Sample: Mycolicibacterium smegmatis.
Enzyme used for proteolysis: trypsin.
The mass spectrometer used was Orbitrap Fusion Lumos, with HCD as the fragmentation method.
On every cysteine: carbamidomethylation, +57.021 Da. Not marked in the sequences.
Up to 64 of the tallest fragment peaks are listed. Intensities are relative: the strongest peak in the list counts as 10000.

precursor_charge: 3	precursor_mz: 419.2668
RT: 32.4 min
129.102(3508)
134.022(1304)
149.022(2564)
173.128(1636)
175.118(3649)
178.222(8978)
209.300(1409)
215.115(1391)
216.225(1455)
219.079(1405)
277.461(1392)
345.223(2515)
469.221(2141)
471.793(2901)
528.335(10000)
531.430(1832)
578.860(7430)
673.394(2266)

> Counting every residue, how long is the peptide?
Residues: 11.

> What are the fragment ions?
m/z 175.118: y1 +R
m/z 345.223: y3 +IG
m/z 673.394: y6 +NTL
m/z 471.793: y8²⁺ +LR
m/z 528.335: y9²⁺ +I
m/z 578.860: y10²⁺ +T
m/z 215.115: y2-NH3
m/z 173.128: a2

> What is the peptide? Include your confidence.
VTILRNTLIGR (confident, 99%)

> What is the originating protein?
Hexapeptide transferase family protein (MSMEI_1024, I7FB24), residues 176 to 186.

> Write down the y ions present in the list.
y1, y3, y6, y8, y9 and y10.

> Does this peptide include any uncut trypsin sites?
The chain stayed uncut after R5, which makes 1.

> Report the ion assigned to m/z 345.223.
The peak at m/z 345.223 is y3: the last 3 residues (IGR), charge 1+.